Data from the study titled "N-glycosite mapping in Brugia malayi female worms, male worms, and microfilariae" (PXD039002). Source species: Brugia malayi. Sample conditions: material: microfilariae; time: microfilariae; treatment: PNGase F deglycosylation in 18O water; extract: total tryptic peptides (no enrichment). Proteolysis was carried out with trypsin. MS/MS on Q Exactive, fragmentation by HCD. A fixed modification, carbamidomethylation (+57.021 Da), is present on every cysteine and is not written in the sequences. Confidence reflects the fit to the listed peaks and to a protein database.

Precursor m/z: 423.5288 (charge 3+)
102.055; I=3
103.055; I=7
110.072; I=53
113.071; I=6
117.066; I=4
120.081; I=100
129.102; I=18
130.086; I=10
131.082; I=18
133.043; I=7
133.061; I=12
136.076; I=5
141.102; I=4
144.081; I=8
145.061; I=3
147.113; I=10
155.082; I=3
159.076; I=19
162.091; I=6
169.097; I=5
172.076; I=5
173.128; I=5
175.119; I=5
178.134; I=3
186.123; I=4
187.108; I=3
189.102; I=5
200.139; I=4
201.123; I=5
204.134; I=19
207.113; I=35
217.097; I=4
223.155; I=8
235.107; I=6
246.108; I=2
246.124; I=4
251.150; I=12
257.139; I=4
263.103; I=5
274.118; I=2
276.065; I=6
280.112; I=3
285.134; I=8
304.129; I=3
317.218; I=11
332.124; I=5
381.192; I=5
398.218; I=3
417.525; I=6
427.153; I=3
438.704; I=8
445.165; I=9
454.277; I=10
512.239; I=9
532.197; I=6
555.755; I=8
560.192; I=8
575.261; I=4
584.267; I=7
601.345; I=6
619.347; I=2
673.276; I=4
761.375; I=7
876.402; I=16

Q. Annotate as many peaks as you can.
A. y1 (147.11) | y2 (204.13) | y3 (317.22) | y4 (454.28) | y5 (601.35) | y6 (761.38) | y6 2+ (381.19) | y7 (876.40) | y7 2+ (438.70) | y8 2+ (512.24) | y9 2+ (555.76) | y10 2+ (584.27) | b2 (159.08) | b3 (246.11) | y1-H2O (129.10) | y1-NH3 (130.09) | y2-H2O (186.12) | y2-NH3 (187.11) | y10-H2O 2+ (575.26) | a2 (131.08) | parent-H2O 3+ (417.53) | int GS-CO (117.07) | int GS (145.06) | int SF-CO (207.11) | int SF-H2O (217.10) | int HL-CO (223.16) | int SF (235.11) | int HL (251.15) | int FH-CO (257.14) | int FD (263.10) | int DC (276.07) | int FH (285.13) | int FHL (398.22) | int CFH (445.17) | int DCFH (560.19) | H immonium (110.07) | F immonium (120.08) | C(cam) immonium (133.04)

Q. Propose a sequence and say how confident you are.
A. TGSFDCFHLGK [99%]

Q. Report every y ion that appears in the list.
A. y1, y2, y3, y4, y5, y6, y7, y8, y9 and y10.

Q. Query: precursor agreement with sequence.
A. Referenced to the computed m/z of 423.5291, the error is -0.8 ppm.

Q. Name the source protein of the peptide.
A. Innexin (Bma-inx-5, A0A0J9XST8), residues 174 to 184 (not unique: other genes encoding it, 1).

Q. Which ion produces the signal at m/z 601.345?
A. It is y5 at m/z 601.345: the last 5 residues (FHLGK), charge 1+.